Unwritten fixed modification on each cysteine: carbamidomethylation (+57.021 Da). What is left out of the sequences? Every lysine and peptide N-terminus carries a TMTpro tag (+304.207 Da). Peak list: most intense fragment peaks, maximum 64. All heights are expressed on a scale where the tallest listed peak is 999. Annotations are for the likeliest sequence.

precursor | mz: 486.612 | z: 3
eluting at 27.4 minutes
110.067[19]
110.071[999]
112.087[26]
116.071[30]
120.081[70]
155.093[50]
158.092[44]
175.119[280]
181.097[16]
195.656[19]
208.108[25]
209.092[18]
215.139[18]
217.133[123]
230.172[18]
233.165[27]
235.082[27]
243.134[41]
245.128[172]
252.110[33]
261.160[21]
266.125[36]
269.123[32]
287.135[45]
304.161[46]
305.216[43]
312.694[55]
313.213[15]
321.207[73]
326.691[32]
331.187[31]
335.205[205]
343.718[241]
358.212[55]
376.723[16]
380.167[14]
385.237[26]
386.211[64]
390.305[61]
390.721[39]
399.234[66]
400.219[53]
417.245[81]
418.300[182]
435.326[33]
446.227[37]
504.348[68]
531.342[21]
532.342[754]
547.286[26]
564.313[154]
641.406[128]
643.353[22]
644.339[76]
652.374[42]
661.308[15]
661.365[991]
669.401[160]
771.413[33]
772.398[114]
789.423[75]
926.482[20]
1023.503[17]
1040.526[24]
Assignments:
y1 +R: 175.119
y2 +E: 304.161
y3 +L: 417.245
y4 +F: 564.313
y5 +P: 661.365
y5++: 331.187
y6 +Q: 789.423
y7 +H: 926.482
y8 +N: 1040.526
b1 +I: 418.300
b2 +N: 532.342
b3 +H: 669.401
b3++: 335.205
b4++ +Q: 399.234
y1-NH3: 158.092
y2-NH3: 287.135
y3-NH3: 400.219
y4-NH3: 547.286
y5-H2O: 643.353
y5-NH3: 644.339
y6-H2O: 771.413
y6-NH3: 772.398
y6-H2O++: 386.211
y8-NH3: 1023.503
b3-NH3: 652.374
b3-NH3++: 326.691
b4-NH3++: 390.721
a1: 390.305
a2: 504.348
a3: 641.406
int. LE-CO: 215.139
int. PF-CO: 217.133
int. FL-CO: 233.165
int. LE: 243.134
int. PF: 245.128
int. NH: 252.110
int. FL: 261.160
int. HQ: 266.125
int. PFL: 358.212
int. NHQ: 380.167
Imm-H: 110.071
Imm-R-NH3: 112.087
Imm-F: 120.081
tag ion: 305.216
Call: INHQPFLER - 99%
Protein's organism: Homo sapiens
Measured neutral mass: 1456.814 Da
Peptide ends: one end was not made by the enzyme

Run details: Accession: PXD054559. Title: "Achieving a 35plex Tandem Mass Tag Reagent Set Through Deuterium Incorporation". The material is from Homo sapiens. Experimental condition: material: cells. The proteins had been digested by trypsin. Ion dissociation was performed by HCD.